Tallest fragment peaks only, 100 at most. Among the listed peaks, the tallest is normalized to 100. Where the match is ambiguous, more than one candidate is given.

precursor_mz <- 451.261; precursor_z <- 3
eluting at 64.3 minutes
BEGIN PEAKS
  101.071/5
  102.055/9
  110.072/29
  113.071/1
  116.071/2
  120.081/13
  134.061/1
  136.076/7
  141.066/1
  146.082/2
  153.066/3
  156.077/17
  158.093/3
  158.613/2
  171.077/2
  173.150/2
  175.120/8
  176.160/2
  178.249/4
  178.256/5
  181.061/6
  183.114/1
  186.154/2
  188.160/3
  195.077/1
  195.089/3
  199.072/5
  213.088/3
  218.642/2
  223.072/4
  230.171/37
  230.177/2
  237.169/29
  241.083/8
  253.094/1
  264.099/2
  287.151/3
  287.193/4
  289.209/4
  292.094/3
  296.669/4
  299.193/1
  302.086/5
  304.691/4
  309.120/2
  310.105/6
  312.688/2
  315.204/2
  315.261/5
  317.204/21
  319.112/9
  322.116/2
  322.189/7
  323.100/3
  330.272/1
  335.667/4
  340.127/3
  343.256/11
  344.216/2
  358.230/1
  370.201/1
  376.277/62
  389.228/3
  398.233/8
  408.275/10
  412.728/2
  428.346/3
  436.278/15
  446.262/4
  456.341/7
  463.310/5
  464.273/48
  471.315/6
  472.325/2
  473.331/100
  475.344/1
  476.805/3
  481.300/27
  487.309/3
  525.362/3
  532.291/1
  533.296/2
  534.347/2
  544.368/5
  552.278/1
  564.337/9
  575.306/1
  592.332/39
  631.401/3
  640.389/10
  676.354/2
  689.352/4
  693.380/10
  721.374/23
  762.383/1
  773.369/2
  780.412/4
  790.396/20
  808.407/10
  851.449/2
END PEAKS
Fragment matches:
376.277  y(1) +K(+229.16)
473.331  y(2) +P
237.169  y(2)^2
544.368  y(3) +A
631.401  y(4) +S
317.204  b(1) +(+229.16)-S
464.273  b(2) +F
592.332  b(3) +Q
721.374  b(4) +E
808.407  b(5) +S
446.262  b(2)-H2O
575.306  b(3)-NH3
790.396  b(5)-H2O
289.209  a(1)
436.278  a(2)
564.337  a(3)
693.380  a(4)
780.412  a(5)
101.071  immonium Q
102.055  immonium E
120.081  immonium F
230.171  intact tag
ID: (+229.16)-SFQESAPK(+229.16)
Confidence in the match: 99%
Molecular formula: C55[13C]8H100N12[15N]2O18
Theoretical neutral mass: 1350.7549 Da
Matched intensity: 59%
Bonds covered: 7 of 7
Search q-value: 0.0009
Protein's organism: Desulfitobacterium hafniense
Neutral mass: 1350.761 Da
Order not shown by the fragments: none

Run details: Sample from Desulfitobacterium hafniense DCB-2. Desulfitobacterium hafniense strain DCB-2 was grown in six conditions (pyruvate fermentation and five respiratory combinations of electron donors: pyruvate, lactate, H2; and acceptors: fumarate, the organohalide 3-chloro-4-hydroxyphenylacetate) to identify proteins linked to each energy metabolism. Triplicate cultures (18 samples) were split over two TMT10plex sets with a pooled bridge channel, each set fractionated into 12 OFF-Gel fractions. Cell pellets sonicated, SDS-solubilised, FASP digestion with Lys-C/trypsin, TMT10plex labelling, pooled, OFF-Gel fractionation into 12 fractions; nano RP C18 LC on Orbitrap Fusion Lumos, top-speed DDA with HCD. Conditions of this sample: strain: DCB-2; material: cells; extract: OFF-Gel peptide fraction; fraction: 05. Digestion of the proteins employed trypsin. Instrument: Orbitrap Fusion Lumos (fragmentation by HCD).